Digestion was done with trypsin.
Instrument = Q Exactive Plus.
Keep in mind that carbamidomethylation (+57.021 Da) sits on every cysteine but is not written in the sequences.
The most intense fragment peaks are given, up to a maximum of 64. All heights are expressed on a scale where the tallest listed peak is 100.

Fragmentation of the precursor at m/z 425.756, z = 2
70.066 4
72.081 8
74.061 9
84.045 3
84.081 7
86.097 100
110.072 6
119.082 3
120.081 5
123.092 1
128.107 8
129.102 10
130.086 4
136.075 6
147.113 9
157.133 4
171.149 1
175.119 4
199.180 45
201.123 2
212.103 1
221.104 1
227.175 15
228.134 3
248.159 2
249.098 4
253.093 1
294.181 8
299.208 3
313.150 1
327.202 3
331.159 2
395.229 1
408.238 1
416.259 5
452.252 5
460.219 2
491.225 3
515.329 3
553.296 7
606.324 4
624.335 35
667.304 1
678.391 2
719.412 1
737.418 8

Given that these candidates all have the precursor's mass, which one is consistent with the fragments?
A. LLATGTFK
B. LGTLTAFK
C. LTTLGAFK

LLATGTFK (A).

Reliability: 0.99
Annotation:
74.061,immonium T
84.081,immonium K-NH3
86.097,immonium L/I
120.081,immonium F
129.102,y1-H2O
130.086,y1-NH3
147.113,y1
199.180,a2
227.175,b2
294.181,y2
331.159,int(ATGT)
395.229,y3
452.252,y4
553.296,y5
606.324,y6-H2O
624.335,y6
719.412,y7-H2O
737.418,y7